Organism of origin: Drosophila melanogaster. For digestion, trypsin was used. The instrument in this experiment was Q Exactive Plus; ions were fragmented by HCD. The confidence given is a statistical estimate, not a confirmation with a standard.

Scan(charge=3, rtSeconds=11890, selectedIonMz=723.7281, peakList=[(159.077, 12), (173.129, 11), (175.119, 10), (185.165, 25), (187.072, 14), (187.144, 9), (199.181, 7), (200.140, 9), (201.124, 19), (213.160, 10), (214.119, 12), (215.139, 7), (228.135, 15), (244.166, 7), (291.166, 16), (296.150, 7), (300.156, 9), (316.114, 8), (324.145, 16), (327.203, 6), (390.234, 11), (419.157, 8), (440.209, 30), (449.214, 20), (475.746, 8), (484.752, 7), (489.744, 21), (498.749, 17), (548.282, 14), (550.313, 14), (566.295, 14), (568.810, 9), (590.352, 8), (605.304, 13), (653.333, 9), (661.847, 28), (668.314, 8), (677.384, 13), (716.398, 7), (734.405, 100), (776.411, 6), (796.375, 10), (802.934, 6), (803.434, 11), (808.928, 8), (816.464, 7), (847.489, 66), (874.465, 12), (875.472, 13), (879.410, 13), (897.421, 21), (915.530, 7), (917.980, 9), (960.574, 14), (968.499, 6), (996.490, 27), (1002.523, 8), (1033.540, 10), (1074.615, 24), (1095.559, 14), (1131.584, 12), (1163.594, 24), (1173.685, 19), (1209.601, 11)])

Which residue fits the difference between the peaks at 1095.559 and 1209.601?
The interval measures 114.042 and matches asparagine (N), residue mass 114.043.

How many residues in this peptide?
Residue count: 20.

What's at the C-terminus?
K, lysine.

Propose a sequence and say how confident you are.
1. QRYGYQTVVNLLGSSLVGSK (prob. 0.98)

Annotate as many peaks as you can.
734.405 is y8; 847.489 is y9; 440.209 is b7-18^2; 661.847 is b11^2; 996.490 is b8; 185.165 is internal LV-28; 1074.615 is y11; 897.421 is b7; 489.744 is b8-18^2; 449.214 is b7^2; 201.124 is internal TV; 1173.685 is y12; 498.749 is b8^2; 291.166 is y3; 228.135 is internal NL; 960.574 is y10; 548.282 is b9^2; 1095.559 is b9; 605.304 is b10^2; 677.384 is y7; 879.410 is b7-18; 214.119 is internal VN; 1209.601 is b10; 173.129 is internal TV-28; 390.234 is y4; 213.160 is internal LV; 796.375 is b6; 653.333 is b11-17^2; 200.140 is internal NL-28; 590.352 is y6; 668.314 is b5; 716.398 is y8-18; 968.499 is a8; 327.203 is internal VNL

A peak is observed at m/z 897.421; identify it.
That peak, m/z 897.421, is b7: the first 7 residues (QRYGYQT), charge 1+.

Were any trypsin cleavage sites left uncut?
1, on the C-terminal side of R2.